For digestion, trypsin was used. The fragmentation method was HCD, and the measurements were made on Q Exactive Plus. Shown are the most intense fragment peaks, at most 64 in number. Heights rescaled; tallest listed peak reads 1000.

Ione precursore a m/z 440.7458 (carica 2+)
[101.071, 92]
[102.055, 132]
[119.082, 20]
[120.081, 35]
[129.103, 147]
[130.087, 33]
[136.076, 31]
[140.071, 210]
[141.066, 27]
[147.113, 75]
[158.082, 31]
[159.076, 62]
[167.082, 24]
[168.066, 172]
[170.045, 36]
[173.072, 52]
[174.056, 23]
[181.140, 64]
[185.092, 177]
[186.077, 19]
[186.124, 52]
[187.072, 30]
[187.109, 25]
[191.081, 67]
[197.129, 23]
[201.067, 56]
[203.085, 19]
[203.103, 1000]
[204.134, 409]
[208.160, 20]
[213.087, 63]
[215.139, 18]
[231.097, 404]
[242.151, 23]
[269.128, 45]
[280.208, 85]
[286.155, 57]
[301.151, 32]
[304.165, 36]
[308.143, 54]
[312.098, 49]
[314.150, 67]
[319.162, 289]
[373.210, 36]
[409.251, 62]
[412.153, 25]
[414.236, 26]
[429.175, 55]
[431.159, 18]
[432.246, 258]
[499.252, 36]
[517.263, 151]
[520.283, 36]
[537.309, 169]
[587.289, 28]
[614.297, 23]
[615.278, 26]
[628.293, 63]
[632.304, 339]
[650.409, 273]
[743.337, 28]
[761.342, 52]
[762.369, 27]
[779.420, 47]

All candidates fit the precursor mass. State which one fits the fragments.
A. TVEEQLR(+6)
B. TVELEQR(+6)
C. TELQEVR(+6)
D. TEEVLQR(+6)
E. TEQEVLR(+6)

TELQEVR(+6), choice C.

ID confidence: near certain, 98%
Annotation:
203.103	a2
231.097	b2
537.309	y4
102.055	imm E
101.071	imm Q
280.208	y2
181.140	y1
213.087	b2-H2O
409.251	y3
520.283	y4-NH3